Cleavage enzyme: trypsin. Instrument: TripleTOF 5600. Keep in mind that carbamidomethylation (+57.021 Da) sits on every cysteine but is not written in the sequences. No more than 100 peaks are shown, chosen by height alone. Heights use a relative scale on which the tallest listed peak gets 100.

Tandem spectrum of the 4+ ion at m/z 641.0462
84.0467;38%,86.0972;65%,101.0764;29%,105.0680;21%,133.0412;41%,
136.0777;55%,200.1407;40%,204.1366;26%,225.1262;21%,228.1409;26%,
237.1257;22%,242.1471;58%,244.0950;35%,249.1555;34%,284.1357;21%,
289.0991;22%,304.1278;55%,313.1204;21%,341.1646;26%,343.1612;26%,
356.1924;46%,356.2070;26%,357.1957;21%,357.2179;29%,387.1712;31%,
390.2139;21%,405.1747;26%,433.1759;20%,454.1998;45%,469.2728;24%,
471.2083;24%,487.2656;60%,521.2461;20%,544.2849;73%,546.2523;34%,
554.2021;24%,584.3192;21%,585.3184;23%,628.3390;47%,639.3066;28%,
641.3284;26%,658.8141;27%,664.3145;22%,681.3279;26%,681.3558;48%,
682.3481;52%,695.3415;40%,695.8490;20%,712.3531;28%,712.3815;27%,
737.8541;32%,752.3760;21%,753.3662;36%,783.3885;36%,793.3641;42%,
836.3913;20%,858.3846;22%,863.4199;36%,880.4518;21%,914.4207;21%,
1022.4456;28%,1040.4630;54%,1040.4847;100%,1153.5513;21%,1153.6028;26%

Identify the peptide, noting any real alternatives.
IQNLDQSCQGTYICQAHGPWGK [firm]

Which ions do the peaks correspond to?
544.2849 y5, 86.0972 imm L/I, 487.2656 y4, 242.1471 b2, 136.0777 imm Y, 1040.4630 y9, 681.3558 y6, 356.1924 b3, 793.3641 y14-NH3^2, 133.0412 imm C(cam), 695.3415 b6-NH3, 863.4199 y8-NH3, 737.8541 y13^2, 712.3531 b6, 658.8141 y11^2, 343.1612 internal NLD, 204.1366 y2, 469.2728 b4, 664.3145 y6-NH3, 752.3760 y7, 390.2139 y3, 225.1262 b2-NH3, 357.1957 b3 iso1, 880.4518 y8, 1153.5513 y10

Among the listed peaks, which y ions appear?
y2, y3, y4, y5, y6, y7, y8, y9, y10, y11 and y13.